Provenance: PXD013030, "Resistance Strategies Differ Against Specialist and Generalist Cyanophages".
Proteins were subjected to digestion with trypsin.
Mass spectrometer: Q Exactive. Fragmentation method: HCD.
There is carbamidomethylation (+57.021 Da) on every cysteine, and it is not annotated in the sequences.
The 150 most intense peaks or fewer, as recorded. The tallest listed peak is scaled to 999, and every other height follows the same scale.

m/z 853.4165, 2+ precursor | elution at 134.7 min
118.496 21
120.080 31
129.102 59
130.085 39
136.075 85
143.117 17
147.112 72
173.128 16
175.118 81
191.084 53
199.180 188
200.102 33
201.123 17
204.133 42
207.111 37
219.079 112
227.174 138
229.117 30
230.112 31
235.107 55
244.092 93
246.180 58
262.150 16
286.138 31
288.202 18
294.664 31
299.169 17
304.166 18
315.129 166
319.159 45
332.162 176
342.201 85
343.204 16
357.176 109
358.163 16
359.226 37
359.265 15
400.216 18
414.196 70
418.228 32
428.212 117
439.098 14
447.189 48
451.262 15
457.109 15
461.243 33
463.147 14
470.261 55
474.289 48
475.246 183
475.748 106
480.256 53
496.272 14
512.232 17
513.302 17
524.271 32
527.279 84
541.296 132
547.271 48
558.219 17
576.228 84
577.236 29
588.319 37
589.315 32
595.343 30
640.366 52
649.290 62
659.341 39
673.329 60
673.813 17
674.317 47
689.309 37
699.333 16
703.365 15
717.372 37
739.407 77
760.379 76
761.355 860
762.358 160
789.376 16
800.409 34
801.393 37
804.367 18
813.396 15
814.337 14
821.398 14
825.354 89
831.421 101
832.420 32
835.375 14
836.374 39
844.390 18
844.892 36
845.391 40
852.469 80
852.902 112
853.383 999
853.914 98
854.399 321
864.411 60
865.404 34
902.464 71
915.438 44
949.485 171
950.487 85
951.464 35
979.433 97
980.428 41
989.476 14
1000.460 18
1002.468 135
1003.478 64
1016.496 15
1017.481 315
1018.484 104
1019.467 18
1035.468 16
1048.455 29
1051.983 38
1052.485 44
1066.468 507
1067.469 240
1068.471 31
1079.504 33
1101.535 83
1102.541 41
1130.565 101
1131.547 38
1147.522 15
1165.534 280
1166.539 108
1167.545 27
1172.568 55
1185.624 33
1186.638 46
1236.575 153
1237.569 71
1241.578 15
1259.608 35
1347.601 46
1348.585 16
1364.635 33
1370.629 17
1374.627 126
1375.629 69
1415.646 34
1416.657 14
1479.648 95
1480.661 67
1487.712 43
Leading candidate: ILDQSVADM[Oxidation]QS[Formyl]DLVK
Estimated confidence: 0.90
Also possible: -
Molecular formula: C71H120N18O28S; Monoisotopic mass: 1704.8240 Da; Explained intensity: 16%; Precursor neutral mass: 1704.818 Da
Peak labels: 147.112 is y1, 246.180 is y2, 359.265 is y3, 474.289 is y4, 589.315 is y5, 717.372 is y6, 864.411 is y7, 979.433 is y8, 1236.575 is y11, 1364.635 is y12, 1479.648 is y13, 227.174 is b2, 342.201 is b3, 470.261 is b4, 129.102 is y1-H2O, 130.085 is y1-NH3, 800.409 is y7-CH4SO, 915.438 is y8-CH4SO, 1131.547 is y10-H2O, 1172.568 is y11-CH4SO, 1347.601 is y12-NH3, 673.813 is y12-H2O++, 199.180 is a2, 844.892 is p-NH3++, 343.204 is b3 iso1, 845.391 is p-NH3++ iso1, 980.428 is y8 iso1, 1237.569 is y11 iso1, 1480.661 is y13 iso1